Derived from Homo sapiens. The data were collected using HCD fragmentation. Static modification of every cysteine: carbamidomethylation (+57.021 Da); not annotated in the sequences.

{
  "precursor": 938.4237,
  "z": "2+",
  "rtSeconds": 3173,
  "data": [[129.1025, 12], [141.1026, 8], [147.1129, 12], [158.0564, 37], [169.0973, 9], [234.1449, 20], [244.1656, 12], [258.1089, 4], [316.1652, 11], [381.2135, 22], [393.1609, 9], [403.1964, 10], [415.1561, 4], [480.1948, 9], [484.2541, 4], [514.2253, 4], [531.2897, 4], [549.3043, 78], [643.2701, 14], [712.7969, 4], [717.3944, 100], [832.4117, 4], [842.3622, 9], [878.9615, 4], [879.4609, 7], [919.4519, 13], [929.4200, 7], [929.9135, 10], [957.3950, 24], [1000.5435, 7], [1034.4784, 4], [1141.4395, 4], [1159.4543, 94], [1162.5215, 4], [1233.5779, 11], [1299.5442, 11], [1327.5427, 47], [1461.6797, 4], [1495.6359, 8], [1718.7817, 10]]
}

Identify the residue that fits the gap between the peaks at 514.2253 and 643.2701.
Gap: 129.0448 | Match: glutamate (E) | Residue mass: 129.0426

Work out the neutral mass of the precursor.
By the relation M = (m/z − 1.00728) × 2, M is 1874.833 Da.

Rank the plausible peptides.
* (+43.01)-GGAGEVEAQDSDPAPAFSK [very strong]

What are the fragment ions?
y1-H2O+ 129.1025
int. PA-CO 141.1026
y1+ 147.1129
b2+ 158.0564
int. PA 169.0973
y2+ 234.1449
int. AGE 258.1089
int. PAF 316.1652
y3+ 381.2135
int. PAFS 403.1964
b5+ 415.1561
int. PAPAF 484.2541
b6+ 514.2253
y5-H2O+ 531.2897
y5+ 549.3043
b7+ 643.2701
y7+ 717.3944
y8+ 832.4117
b9+ 842.3622
y9+ 919.4519
parent-H2O++ 929.4200
parent-NH3++ 929.9135
b10+ 957.3950
y10+ 1034.4784
b12-H2O+ 1141.4395
b12+ 1159.4543
y12+ 1233.5779
a14+ 1299.5442
b14+ 1327.5427
y14+ 1461.6797
b16+ 1495.6359
y17+ 1718.7817

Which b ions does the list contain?
b2, b5, b6, b7, b9, b10, b12, b14 and b16.